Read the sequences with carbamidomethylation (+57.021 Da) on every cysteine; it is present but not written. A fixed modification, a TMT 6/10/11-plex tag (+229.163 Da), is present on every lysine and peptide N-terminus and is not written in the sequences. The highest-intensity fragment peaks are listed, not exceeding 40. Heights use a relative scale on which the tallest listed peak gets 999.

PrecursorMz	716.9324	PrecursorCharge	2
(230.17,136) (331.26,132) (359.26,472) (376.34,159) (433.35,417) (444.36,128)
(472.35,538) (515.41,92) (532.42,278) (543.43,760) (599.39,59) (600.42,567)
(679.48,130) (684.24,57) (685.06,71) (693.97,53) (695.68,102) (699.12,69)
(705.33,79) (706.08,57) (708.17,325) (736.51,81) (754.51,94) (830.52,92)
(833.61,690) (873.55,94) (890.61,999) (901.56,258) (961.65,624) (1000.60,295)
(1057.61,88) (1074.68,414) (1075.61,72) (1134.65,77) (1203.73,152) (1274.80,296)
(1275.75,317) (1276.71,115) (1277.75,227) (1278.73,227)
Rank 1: ELAGPGFVGK
Chance of being right: 0.99
Modified residues: only the fixed ones
Monoisotopic mass: 1431.8491 Da
Explained intensity: 78%
Cleavages seen: 9 of 9
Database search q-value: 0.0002
Assigned peaks:
331.26 → a1+
359.26 → b1+
376.34 → y1+
433.35 → y2+
444.36 → a2+
472.35 → b2+
515.41 → a3+ or y3-NH3+
532.42 → y3+
543.43 → b3+
600.42 → b4+
679.48 → y4+
708.17 → p-H2O++
736.51 → y5+
754.51 → b6+
833.61 → y6+
873.55 → y7-NH3+ or a7+
890.61 → y7+
901.56 → b7+
961.65 → y8+
1000.60 → b8+
1057.61 → b9+
1074.68 → y9+
1075.61 → y9+ M+1

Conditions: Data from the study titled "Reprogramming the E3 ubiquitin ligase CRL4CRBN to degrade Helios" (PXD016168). Sample species: Homo sapiens. Conditions of this sample: run type: fraction series; strain: Jurkat; material: cells; health: T-cell acute lymphoblastic leukemia cell line; time: 4 hours; tmt channels: vehicle (DMSO) x3, ALV1 1 µM, ALV2 1 µM; fraction: 7. Proteins were digested with trypsin. The measurements used Orbitrap Fusion Lumos as the mass spectrometer and CID for fragmentation. Fragment tolerance: 0.5 m/z.